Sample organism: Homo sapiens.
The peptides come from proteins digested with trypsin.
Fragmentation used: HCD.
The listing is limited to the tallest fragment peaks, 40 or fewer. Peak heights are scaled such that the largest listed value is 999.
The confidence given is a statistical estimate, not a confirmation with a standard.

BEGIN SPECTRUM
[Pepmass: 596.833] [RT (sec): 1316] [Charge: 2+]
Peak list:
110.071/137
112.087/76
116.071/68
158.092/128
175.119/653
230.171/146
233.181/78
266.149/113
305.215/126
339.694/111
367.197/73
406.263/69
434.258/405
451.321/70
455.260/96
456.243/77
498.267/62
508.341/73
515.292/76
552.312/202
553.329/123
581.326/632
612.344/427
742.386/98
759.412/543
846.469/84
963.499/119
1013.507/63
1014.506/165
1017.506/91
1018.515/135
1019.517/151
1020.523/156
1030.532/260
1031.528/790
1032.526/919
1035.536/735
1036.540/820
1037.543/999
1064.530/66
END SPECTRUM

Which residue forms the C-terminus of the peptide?
That is arginine (R).

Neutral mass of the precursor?
The calculation (m/z − 1.00728) × 2 returns 1191.651 Da.

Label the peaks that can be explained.
  175.119 y1
  515.292 y5
  612.344 y6
  759.412 y7
  434.258 b1
  581.326 b2
  846.469 b5
  158.092 y1-NH3
  498.267 y5-NH3
  742.386 y7-NH3
  406.263 a1
  553.329 a2
  266.149 internal PPA
  367.197 internal PPAT
  112.087 immonium R-NH3
  305.215 intact tag

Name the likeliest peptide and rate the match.
[+304.2071]-EFPPATAR
Posterior probability: 0.99